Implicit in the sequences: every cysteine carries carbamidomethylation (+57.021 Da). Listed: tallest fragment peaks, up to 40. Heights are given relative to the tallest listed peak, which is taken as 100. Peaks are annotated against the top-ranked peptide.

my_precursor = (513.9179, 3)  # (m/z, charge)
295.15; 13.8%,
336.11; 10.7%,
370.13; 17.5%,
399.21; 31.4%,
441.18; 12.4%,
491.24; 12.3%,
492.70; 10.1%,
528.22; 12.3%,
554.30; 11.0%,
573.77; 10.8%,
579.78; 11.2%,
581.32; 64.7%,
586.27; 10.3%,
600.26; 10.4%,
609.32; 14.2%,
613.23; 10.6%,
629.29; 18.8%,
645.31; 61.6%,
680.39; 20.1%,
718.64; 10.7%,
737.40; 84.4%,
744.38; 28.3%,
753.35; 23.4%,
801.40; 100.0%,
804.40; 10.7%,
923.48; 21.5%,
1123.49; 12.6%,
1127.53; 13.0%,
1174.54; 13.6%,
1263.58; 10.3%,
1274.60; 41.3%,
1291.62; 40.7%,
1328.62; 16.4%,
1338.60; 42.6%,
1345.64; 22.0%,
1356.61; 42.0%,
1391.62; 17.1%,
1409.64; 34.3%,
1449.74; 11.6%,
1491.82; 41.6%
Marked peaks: [(399.21, "y3 +SHR"), (645.31, "y5 +M[Oxidation]V"), (744.38, "y6 +V"), (801.40, "y7 +G"), (579.78, "y10^2 +NGW"), (295.15, "y2-NH3"), (581.32, "y5-CH4SO"), (737.40, "y7-CH4SO"), (923.48, "y8-CH4SO"), (1291.62, "y12-CH4SO"), (1338.60, "y12-NH3"), (1409.64, "y13-NH3")]
Best match: LAQS[Dehydrated]NGWGVM[Oxidation]VSHR 35%
Measured neutral mass: 1538.732 Da

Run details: Derived from Mus musculus. Sample details: treatment: proximity-dependent biotinylation of Lima1 interactors; extract: anti-biotin antibody enrichment of biotinylated peptides. enzyme=trypsin. The spectra were recorded on timsTOF Pro. Charge deconvolution was applied to those fragments whose charge was readable.